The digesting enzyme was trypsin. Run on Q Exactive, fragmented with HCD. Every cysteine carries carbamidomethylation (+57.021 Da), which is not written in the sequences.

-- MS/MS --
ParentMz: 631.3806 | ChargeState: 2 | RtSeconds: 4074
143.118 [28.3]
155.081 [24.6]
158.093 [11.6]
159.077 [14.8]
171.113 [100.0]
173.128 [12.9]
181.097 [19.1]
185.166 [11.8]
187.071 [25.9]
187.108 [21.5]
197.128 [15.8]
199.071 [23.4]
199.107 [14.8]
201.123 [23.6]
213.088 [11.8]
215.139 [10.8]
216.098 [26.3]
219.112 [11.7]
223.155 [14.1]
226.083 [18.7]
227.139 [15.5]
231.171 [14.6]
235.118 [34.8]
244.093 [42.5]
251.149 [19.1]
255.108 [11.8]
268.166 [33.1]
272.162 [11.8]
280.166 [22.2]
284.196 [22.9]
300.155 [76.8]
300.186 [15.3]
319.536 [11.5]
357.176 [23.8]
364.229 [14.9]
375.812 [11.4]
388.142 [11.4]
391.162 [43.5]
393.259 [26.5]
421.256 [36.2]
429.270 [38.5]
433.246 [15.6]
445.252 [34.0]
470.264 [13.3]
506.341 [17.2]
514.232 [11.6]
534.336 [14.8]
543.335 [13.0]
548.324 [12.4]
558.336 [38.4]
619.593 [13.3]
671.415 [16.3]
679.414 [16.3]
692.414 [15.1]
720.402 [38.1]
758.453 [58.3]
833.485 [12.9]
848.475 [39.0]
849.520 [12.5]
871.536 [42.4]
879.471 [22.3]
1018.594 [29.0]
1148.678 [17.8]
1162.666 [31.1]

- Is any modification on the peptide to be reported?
  Negative.

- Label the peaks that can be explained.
  m/z 231.171: y2
m/z 429.270: y4
m/z 679.414: y6
m/z 849.520: y8
m/z 171.113: b2
m/z 300.155: b3
m/z 470.264: b5
m/z 833.485: b8
m/z 548.324: y5-H2O
m/z 143.118: a2
m/z 272.162: a3
m/z 284.196: internal LGI
m/z 357.176: internal GELG
m/z 421.256: internal GILH

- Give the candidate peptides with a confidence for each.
  IGELGILHPTVL
Reliability: 99%

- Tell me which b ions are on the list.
  b2, b3, b5 and b8.

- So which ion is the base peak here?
  The peak at m/z 171.113 is b2: the first 2 residues (IG), charge 1+.

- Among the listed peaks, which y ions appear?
  y2, y4, y6 and y8.

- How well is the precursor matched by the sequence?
  Calc. m/z 631.3794, error +2.0 ppm.